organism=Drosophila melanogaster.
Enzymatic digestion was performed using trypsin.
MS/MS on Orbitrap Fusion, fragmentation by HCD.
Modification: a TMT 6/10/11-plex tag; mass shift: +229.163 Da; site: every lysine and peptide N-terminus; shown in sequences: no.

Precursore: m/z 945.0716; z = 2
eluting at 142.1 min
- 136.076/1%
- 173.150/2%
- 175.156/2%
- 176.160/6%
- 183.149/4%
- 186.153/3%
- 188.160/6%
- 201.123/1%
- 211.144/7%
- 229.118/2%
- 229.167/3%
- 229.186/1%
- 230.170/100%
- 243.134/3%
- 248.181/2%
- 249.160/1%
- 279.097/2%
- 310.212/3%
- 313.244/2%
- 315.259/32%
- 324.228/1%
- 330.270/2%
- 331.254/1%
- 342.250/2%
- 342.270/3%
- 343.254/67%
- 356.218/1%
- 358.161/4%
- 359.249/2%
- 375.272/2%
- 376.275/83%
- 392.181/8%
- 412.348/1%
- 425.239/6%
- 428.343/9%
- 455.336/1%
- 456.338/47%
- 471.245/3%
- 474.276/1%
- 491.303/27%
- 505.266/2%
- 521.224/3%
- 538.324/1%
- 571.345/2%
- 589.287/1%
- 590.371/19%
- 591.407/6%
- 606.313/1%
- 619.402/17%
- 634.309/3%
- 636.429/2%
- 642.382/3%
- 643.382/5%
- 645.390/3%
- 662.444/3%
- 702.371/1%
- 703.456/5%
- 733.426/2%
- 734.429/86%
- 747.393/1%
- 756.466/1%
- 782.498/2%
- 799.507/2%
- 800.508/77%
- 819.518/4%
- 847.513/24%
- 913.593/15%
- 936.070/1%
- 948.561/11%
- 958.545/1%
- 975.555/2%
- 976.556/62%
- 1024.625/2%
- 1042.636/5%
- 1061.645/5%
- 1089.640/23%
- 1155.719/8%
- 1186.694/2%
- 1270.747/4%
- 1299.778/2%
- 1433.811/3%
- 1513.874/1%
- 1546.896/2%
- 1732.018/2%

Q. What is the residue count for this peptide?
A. Peptide length = 12 residues.

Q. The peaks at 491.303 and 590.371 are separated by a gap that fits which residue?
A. The gap is 99.068, which matches valine (V), residue mass 99.068.

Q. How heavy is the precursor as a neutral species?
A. 1888.129 Da, found by subtracting 1.00728 from the m/z and multiplying the difference by 2.

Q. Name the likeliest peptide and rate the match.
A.
1. LLYDLELPLVDK: near certain, 99%

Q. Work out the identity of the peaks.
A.
ion	m/z
immonium Y	136.076
int(LP-CO)	183.149
int(DL-CO)	201.123
int(LP)	211.144
int(DL)	229.118
tag ion	230.170
int(LE)	243.134
int(YD)	279.097
int(PLV)	310.212
a1	315.259
int(LPL)	324.228
b1	343.254
int(LEL)	356.218
int(DLE)	358.161
y1-NH3	359.249
y1	376.275
int(LYD)	392.181
int(PLVD)	425.239
a2	428.343
b2	456.338
int(DLEL)	471.245
y2-NH3	474.276
y2	491.303
int(LYDL)	505.266
int(YDLE)	521.224
y3	590.371
a3	591.407
b3	619.402
y4	703.456
b4	734.429
y5-H2O	782.498
y5	800.508
a5	819.518
b5	847.513
y6	913.593
p-H2O++	936.070
a6	948.561
b6-H2O	958.545
b6	976.556
y7-H2O	1024.625
y7	1042.636
a7	1061.645
b7	1089.640
y8	1155.719
b8	1186.694
y9	1270.747
b9	1299.778
y10	1433.811
b11	1513.874
y11	1546.896

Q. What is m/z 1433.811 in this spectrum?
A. For m/z 1433.811, the assignment is y10: the last 10 residues (YDLELPLVDK), charge 1+.

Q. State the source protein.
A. C-1-tetrahydrofolate synthase, cytoplasmic (pug, O96553), residues 847 to 858; it is shared, with other genes numbering 1.